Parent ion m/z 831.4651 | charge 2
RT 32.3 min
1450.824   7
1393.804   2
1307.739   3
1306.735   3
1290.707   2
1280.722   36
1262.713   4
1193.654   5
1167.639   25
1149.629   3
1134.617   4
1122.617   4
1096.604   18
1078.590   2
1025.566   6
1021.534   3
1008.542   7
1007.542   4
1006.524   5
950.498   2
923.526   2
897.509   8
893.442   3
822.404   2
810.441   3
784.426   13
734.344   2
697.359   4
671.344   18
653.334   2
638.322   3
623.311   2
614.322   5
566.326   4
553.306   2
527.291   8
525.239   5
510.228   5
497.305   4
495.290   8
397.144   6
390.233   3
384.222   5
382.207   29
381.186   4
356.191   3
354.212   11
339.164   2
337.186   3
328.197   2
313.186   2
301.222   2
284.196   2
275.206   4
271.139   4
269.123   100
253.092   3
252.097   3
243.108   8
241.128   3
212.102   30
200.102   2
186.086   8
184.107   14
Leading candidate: (+26)-NAGILAAQIIGSHDKK (90%)
PTMs: an acetaldehyde adduct on the N-terminus; Theoretical neutral mass: 1660.9261 Da; Precursor error: -6.3 ppm; Observed mass: 1660.916 Da; Order taken from the database: N1-A2
Fragment ions: a2 = 184.11; int AQ = 200.10; b2 = 212.10; a3 = 241.13; b3-NH3 = 252.10; int HD = 253.09; b3 = 269.12; int AAQ = 271.14; y2 = 275.21; int GIL = 284.20; int AQI = 313.19; a4 = 354.21; int HDK = 381.19; b4 = 382.21; int LAAQ = 384.22; y3 = 390.23; int GSHD = 397.14; b5 = 495.29; y4 = 527.29; b6 = 566.33; y5 = 614.32; y6-H2O = 653.33; y6 = 671.34; y7 = 784.43; y8 = 897.51; y9-NH3 = 1008.54; y9 = 1025.57; y10-H2O = 1078.59; y10 = 1096.60; y11-H2O = 1149.63; y11 = 1167.64; y12-H2O = 1262.71; y12 = 1280.72; y13 = 1393.80; y14 = 1450.82

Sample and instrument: Source species: Flavobacterium johnsoniae UW101. The sample: strain: UW101; material: soluble fraction; extract: SDS-PAGE gel bands, trypsin digest. Digestion of the proteins employed trypsin. Tandem mass spectra were obtained on Orbitrap Fusion Lumos.